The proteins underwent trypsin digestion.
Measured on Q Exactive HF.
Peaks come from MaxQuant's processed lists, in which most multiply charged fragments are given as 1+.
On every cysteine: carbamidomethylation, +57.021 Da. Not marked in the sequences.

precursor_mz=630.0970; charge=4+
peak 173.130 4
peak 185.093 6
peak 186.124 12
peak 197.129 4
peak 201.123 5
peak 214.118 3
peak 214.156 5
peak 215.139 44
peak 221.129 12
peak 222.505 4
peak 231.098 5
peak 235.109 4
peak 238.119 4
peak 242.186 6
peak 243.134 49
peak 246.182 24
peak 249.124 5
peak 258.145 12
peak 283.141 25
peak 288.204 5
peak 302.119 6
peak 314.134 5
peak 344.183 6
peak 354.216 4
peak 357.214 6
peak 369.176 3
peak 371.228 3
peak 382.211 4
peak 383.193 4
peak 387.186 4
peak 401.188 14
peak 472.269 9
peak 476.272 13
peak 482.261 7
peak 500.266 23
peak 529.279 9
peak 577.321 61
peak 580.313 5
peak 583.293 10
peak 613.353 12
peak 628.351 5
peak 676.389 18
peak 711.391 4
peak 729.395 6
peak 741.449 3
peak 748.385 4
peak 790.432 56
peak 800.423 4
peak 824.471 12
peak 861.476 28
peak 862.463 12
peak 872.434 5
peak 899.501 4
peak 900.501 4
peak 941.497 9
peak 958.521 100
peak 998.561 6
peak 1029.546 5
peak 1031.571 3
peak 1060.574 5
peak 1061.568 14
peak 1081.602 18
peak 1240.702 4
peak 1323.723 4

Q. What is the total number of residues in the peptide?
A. 24 residues in total.

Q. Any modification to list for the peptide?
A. Yes, modified as follows: oxidation on M10.

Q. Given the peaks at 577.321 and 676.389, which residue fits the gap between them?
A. The match is valine (V): gap 99.068, residue mass 99.068.

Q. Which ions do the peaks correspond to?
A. y9 = 958.521 | y5 = 577.321 | y7 = 790.432 | b2 = 243.134 | a2 = 215.139 | y8 = 861.476 | int PAN = 283.141 | y2 = 246.182 | b5 = 500.266 | y6 = 676.389 | int PGM[Oxidation]V = 401.188 | y4 = 476.272 | int TGV = 258.145 | int TF-CO = 221.129 | b6 = 613.353 | int NV-CO = 186.124 | y9-NH3 = 941.497 | b5-H2O = 482.261 | int LK = 242.186 | y3-H2O = 357.214 | y14-H2O++ = 729.395 | int PGM[Oxidation] = 302.119 | b3 = 344.183 | int TF = 249.124 | int VT = 201.123 | y11-NH3++ = 580.313 | y10 = 1029.546 | int ET = 231.098 | int PANV = 382.211 | int ETGV = 387.186 | int VT-CO = 173.130 | b4-H2O = 383.193 | b13-H2O = 1323.723 | b12 = 1240.702 | int NV = 214.118 | b7++ = 371.228 | b7 = 741.449

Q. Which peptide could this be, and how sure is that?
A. {"IETGVLKPGM[Oxidation]VVTFAPANVTTEVK": 0.99}